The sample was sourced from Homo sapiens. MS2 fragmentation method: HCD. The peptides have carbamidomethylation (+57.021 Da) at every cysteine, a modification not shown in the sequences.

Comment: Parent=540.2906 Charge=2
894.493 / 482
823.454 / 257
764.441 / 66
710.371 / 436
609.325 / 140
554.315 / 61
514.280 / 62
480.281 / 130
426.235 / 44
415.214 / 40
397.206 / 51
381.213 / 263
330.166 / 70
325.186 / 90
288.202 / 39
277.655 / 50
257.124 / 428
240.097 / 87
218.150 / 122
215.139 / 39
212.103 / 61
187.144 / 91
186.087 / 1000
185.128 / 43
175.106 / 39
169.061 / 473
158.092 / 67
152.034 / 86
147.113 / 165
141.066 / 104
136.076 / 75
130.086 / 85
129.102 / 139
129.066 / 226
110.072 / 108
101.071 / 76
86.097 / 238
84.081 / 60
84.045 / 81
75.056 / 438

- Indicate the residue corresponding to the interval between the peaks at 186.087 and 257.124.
  The difference is 71.037, which corresponds to alanine (A), residue mass 71.037.

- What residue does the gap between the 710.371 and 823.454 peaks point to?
  Subtraction gives 113.083, which matches the residue mass of leucine or isoleucine (L/I) (113.084).

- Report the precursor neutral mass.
  From (m/z − 1.00728) × 2 we get 1078.567 Da.

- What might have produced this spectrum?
  * GQALTEVYAK (firm)

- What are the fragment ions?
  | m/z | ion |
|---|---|
| 147.11 | y1 |
| 218.15 | y2 |
| 381.21 | y3 |
| 480.28 | y4 |
| 609.33 | y5 |
| 710.37 | y6 |
| 823.45 | y7 |
| 894.49 | y8 |
| 186.09 | b2 |
| 257.12 | b3 |
| 129.10 | y1-H2O |
| 130.09 | y1-NH3 |
| 169.06 | b2-NH3 |
| 240.10 | b3-NH3 |
| 158.09 | a2 |
| 185.13 | AL internal |
| 187.14 | LT-CO internal |
| 215.14 | LT internal |
| 330.17 | TEV internal |
| 84.05 | immonium E-H2O |
| 84.08 | immonium K-NH3 |
| 86.10 | immonium L/I |
| 101.07 | immonium Q |
| 136.08 | immonium Y |

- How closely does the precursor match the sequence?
  Referenced to the computed m/z of 540.2902, the error is +0.7 ppm.

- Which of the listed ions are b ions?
  b2 and b3.

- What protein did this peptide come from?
  Vigilin (HDLBP, Q00341), residues 351 to 360.

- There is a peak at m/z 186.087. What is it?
  m/z 186.087 is identified as b2, representing the first 2 residues (GQ), charge 1+.